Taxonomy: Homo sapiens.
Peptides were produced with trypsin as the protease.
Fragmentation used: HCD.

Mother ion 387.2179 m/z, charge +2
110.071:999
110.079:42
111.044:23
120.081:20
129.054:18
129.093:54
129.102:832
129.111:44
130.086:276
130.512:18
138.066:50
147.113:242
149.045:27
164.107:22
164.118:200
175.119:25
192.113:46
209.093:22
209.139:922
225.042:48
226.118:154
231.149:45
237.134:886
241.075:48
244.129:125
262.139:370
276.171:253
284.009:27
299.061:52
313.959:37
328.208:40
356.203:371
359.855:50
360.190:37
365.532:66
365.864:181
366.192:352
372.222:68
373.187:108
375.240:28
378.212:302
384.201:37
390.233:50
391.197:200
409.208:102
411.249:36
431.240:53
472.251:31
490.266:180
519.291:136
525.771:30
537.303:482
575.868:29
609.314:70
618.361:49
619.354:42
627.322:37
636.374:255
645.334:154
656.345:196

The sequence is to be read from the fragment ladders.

The precursor sits at m/z 387.2179 with charge 2+, so the neutral mass is 772.421 Da.

y series, reading in from the C-terminus, initial value water plus a proton (19.018):
y1 147.113: +128.095 = K
y2 262.139: +115.026 = D
y3 390.233: +128.094 = K
y4 537.303: +147.070 = F
y5 636.374: +99.071 = V
Interval from the last y ion to the full peptide (MH+): 137.05 = H

Reading the b ions from the N-terminus, with a proton (1.007) as the start:
b2 237.134: +236.127 = a gap (could be H + V, in either order)
b3 384.201: +147.067 = F
b5 627.322: +243.121 = a gap (could be D + K, or R + S, in either order)
Gap between the last b ion and the whole peptide (MH+, less water): 128.10 = K

We match the spectrum to HVFKDK, calculated mass 772.423 Da.

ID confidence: high, 98%
Fragment assignments: immonium H (110.071), immonium F (120.081), y1-H2O (129.102), y1-NH3 (130.086), y1 (147.113), a2 (209.139), b2 (237.134), y2-H2O (244.129), y2 (262.139), FK internal (276.171), a3 (356.203), b3-H2O (366.192), y3-H2O (372.222), VFK internal (375.240), parent-H2O 2+ (378.212), b3 (384.201), y3 (390.233), FKD internal (391.197), VFKD internal (490.266), y4-H2O (519.291), y4 (537.303), b5-H2O (609.314), y5-H2O (618.361), b5 (627.322), y5 (636.374)